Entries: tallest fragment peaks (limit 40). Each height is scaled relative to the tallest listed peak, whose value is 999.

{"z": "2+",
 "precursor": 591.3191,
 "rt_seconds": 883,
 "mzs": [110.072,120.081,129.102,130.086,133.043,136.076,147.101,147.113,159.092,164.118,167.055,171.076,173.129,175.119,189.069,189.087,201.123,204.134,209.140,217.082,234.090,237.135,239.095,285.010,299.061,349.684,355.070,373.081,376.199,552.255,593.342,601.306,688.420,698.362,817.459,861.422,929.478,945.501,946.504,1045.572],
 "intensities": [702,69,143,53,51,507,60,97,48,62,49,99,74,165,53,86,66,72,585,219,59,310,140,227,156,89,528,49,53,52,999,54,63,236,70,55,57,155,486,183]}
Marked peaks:
110.072: imm. H
209.140: a2
237.135: b2
175.119: y1
945.501: y8
Top hit: HVEESVLVNR - tentative, 60%; else something unlisted - tentative, 40%

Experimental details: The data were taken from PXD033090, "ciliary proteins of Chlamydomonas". The origin of the sample is Chlamydomonas reinhardtii. Sample conditions: strain: 21gr (CC-1690, mt+); genotype: wild type; material: cilia. enzyme=trypsin. Instrument and fragmentation method: Q Exactive HF, HCD.